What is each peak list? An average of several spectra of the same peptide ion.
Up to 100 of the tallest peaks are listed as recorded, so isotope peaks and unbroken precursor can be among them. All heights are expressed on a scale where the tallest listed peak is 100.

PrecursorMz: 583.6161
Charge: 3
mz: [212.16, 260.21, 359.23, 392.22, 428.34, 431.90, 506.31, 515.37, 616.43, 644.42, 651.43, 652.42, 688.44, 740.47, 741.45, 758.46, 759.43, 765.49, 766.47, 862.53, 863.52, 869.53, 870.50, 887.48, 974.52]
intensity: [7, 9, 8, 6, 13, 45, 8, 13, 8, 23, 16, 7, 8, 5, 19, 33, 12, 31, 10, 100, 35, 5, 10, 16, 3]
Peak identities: 260.21 [y2+] | 651.43 [y5+] | 765.49 [y6+] | 862.53 [y7+] | 431.90 [y7++] | 428.34 [b4+] | 515.37 [b5+] | 644.42 [b6+] | 758.46 [b7+] | 887.48 [b8+] | 974.52 [y8-NH3+] | 740.47 [b7-H2O+] | 741.45 [b7-NH3+] | 869.53 [b8-H2O+] | 870.50 [b8-NH3+] | 616.43 [a6+] | 759.43 [b7+ isotope] | 766.47 [y6+ isotope] | 863.52 [y7+ isotope]
Potential peptides:
1. KLDASENEPNDEFLK, probability 99%
PTMs: none
Formula: C75H117N19O29
Calculated mass: 1747.8265 Da
Bond coverage: 8 of 14

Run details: The sample was obtained from Zea mays. Fragmentation type: HCD. Expect fragment mass errors of up to 0.5 m/z.